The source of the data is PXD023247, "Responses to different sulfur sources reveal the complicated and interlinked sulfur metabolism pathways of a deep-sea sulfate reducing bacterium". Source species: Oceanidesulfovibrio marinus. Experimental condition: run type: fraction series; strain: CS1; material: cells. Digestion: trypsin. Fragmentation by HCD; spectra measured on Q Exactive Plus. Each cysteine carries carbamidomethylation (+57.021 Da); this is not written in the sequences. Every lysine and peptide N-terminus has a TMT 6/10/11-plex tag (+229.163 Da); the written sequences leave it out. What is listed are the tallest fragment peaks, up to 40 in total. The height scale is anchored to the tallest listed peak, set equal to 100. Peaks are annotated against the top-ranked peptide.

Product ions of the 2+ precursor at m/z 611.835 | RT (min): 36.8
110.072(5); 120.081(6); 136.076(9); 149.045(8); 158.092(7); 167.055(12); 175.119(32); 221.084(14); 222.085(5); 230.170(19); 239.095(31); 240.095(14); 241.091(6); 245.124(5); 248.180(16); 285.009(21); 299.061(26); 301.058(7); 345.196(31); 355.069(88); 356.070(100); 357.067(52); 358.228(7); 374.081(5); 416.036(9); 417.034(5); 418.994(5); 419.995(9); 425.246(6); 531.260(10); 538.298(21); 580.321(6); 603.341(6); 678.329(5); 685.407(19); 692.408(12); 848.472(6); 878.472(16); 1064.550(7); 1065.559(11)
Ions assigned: y1 175.119, y6 692.408, y8 878.472, b1 345.196, b3 531.260, b4 678.329, y1-NH3 158.092, immonium F 120.081, whole tag 230.170
Putative peptide: DADFLASVR
Probability: 0.99
Modifications: only the fixed ones
Calculated monoisotopic mass: 1221.6556 Da
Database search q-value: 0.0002
Order not fixed by the main ion series: A2-D3, L5-V8